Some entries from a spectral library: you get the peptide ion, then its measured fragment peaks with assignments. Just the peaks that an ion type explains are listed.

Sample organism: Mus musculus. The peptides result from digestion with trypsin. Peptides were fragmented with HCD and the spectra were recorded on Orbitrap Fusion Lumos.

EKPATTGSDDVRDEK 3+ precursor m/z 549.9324
129.102 100 y1-H2O
130.087 4 y1-NH3
147.111 6 y1
169.096 18 b3-H2O^2+
240.133 67 b2-H2O
252.134 5 internal PAT-H2O
258.145 18 b2
270.144 10 internal PAT
276.155 21 y2
323.680 11 y5^2+
464.217 7 y13^3+
544.261 13 precursor-NH3^3+
561.256 7 y10^2+
611.781 23 y11^2+
646.346 16 y5
647.305 15 y12^2+
677.814 13 b13-H2O^2+
686.816 12 b13^2+
687.320 19 y13-NH3^2+
695.825 87 y13^2+
761.381 9 y6
1020.464 17 y9
1121.510 17 y10
Confidence: 99%

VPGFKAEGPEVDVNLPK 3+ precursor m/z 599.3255
120.080 20 immonium F
129.102 54 y1-H2O
147.112 15 y1
169.133 33 a2
197.128 23 b2
226.154 18 a3
244.165 93 y2
302.149 13 internal PGF
329.145 16 internal DVN
357.251 13 y3
505.780 17 y9^2+
566.302 82 y16^3+
566.637 100 y16^3+ iso1
570.361 23 y5
630.324 15 internal PGFKAE
685.389 72 y6
698.377 14 y13^2+
784.457 40 y7
800.424 30 y15^2+
800.926 42 y15^2+ iso1
848.951 27 y16^2+
1067.580 17 y10
Confidence: 99%